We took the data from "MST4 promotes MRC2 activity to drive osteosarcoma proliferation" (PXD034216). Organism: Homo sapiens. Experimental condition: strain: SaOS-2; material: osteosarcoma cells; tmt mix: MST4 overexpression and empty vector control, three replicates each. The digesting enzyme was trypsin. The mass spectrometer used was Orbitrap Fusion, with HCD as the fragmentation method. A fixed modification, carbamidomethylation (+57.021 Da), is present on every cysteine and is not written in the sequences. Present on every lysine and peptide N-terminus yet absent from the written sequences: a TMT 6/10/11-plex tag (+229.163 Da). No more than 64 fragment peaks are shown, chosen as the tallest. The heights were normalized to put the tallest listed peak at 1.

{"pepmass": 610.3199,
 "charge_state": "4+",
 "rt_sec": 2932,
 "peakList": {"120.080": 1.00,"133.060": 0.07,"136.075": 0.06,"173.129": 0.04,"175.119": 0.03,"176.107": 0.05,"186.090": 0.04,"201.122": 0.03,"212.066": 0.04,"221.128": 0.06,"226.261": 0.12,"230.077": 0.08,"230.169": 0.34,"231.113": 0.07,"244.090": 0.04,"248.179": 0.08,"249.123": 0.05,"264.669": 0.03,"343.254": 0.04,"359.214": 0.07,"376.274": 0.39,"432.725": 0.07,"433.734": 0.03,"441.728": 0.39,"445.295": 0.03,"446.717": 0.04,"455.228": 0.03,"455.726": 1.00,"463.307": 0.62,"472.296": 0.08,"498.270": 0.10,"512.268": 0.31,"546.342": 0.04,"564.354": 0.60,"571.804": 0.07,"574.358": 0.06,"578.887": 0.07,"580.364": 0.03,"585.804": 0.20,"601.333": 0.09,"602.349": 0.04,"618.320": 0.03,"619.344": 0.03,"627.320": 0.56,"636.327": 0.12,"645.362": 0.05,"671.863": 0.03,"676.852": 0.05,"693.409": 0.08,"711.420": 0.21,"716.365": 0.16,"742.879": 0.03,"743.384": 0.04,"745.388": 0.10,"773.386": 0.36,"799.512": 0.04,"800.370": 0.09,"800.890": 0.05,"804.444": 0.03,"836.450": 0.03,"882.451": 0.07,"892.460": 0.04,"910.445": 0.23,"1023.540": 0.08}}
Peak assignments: 376.274: y1 +K, 463.307: y2 +S, 564.354: y3 +T, 711.420: y4 +F, 359.214: b1 +E, 472.296: b2 +I, 601.333: b3 +E, 716.365: b4 +N[Deamidated], 773.386: b5 +G, 910.445: b6 +H, 455.726: b6^2, 512.268: b7^2 +I, 585.804: b8^2 +F, 636.327: b9^2 +T, 742.879: b11^2 +VN, 445.295: y2-18, 546.342: y3-18, 693.409: y4-18, 446.717: b6-18^2, 627.320: b9-18^2, 676.852: b10-18^2, 745.388: a5, 882.451: a6, 173.129: int TV-28, 201.122: int TV, 221.128: int FT-28, 230.077: int ND, 231.113: int FT-18, 244.090: int DQ, 249.123: int FT, 120.080: F immonium, 230.169: whole tag, 743.384: b11^2 isotope
Best hit: EIEN[Deamidated]GHIFTVNDQFTSK
P(correct): 99%
Could also be: nothing close
Modified residues: deamidation on N4 | Elemental formula: C103[13C]8H170N24[15N]2O35 | Mass error: -1.1 ppm | Bonds covered: 14 of 16 | Source protein: Cullin-3 (CUL3, Q13618) | Organism: Homo sapiens | Observed mass: 2437.250 Da